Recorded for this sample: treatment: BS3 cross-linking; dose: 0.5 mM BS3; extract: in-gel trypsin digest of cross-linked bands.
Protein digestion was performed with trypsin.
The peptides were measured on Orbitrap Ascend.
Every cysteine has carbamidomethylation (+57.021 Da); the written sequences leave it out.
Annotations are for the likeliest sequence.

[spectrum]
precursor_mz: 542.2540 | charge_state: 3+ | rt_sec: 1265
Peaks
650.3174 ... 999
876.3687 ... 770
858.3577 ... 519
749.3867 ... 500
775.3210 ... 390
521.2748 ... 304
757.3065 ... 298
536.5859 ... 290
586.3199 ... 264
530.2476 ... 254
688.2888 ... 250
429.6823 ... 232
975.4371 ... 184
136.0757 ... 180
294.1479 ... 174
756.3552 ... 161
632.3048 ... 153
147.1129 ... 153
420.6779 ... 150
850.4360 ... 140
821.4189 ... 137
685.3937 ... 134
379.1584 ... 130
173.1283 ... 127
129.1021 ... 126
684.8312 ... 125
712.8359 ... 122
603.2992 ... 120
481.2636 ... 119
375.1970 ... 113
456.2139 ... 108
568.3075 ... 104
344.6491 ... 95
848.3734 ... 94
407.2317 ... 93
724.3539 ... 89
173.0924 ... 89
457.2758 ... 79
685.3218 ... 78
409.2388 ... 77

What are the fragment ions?
147.1129 y1+ +K | 294.1479 y2+ +M(ox) | 407.2317 y3+ +L | 521.2748 y4+ +N | 650.3174 y5+ +E | 749.3867 y6+ +V | 375.1970 y6++ | 850.4360 y7+ +T | 712.8359 y12++ | 756.3552 y13++ +S | 688.2888 b6+ | 344.6491 b6++ | 775.3210 b7+ +S | 876.3687 b8+ +T | 975.4371 b9+ +V | 129.1021 y1-H2O+ | 457.2758 y4-CH4SO+ | 586.3199 y5-CH4SO+ | 632.3048 y5-H2O+ | 724.3539 y13-CH4SO++ | 757.3065 b7-H2O+ | 379.1584 b7-H2O++ | 858.3577 b8-H2O+ | 429.6823 b8-H2O++ | 173.0924 a2+ | 848.3734 a8+

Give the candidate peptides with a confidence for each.
(ac)-ASERDSSTVENLM(ox)K, 85%

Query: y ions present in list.
y1, y2, y3, y4, y5, y6, y7, y12 and y13.

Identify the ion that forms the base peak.
m/z 650.3174 is labelled y5+, which refers to the last 5 residues (ENLMK), charge 1+.

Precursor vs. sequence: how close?
The error is -0.5 ppm relative to the theoretical m/z of 542.2543.

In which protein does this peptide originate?
Condensin complex subunit 1 (dpy-28, Q9U2M1), residues 774 to 787.